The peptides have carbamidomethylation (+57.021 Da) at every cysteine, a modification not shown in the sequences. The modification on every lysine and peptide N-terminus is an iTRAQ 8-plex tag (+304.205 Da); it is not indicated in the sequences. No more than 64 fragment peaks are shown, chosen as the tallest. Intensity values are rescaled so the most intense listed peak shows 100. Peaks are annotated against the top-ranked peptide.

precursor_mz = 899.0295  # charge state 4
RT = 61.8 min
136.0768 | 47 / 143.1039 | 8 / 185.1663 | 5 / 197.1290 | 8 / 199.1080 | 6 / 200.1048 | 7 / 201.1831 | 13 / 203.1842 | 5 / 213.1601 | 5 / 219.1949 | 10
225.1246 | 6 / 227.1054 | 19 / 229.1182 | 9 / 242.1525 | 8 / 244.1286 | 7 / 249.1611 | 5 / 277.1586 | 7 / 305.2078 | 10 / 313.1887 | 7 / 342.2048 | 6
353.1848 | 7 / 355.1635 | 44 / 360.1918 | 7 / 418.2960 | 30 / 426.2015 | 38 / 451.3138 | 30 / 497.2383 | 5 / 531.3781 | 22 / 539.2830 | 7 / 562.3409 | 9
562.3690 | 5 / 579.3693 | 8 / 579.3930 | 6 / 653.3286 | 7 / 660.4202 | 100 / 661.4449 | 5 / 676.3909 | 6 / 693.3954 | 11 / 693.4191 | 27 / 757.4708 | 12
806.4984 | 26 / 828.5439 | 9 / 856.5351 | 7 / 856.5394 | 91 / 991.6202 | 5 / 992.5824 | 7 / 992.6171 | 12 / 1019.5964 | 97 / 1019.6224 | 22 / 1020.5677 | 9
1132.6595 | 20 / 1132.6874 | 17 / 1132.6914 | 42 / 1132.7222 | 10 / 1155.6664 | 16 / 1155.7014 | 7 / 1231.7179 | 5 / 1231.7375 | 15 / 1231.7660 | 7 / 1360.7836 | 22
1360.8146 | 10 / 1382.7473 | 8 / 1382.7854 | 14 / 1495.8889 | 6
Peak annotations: 451.3138: y1+ +K | 579.3693: y2+ +Q | 693.4191: y3+ +N | 806.4984: y4+ +L | 992.6171: y6+ +SV | 1155.6664: y7+ +Y | 1382.7854: y10+ +GGI | 1495.8889: y11+ +L | 418.2960: b1+ +L | 531.3781: b2+ +L | 660.4202: b3+ +E | 757.4708: b4+ +P | 856.5394: b5+ +V | 1019.5964: b6+ +Y | 1132.6914: b7+ +L | 1231.7660: b8+ +V | 1360.8146: b9+ +E | 562.3409: y2-NH3+ | 676.3909: y3-NH3+ | 828.5439: a5+ | 197.1290: internal-PV | 213.1601: internal-LV | 229.1182: internal-VE | 360.1918: internal-PVY | 539.2830: internal-PEQAL | 136.0768: immonium Y
Candidate sequences:
#1 LLEPVYLVEIQAPEQALGGIYSVLNQK (secure, 99%)
Mods: only the fixed ones; Formula: C152[13C]14H270N38[15N]2O47; Monoisotopic mass: 3592.0377 Da; Intensity explained: 62%; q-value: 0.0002; Measured neutral mass: 3592.089 Da; Order not fixed by the main ion series: I10-A16, G18-I20, S22-V23

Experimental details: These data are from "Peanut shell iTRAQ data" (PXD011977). Sample species: Arachis hypogaea. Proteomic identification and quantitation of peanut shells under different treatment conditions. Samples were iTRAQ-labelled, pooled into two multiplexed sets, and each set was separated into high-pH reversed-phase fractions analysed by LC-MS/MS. Experimental condition: run type: fraction series; material: shell; extract: high-pH reversed-phase peptide fraction; itraq channels: mixed treatment conditions. Enzyme used for proteolysis: trypsin. The mass spectrometer used for acquisition was TripleTOF 5600.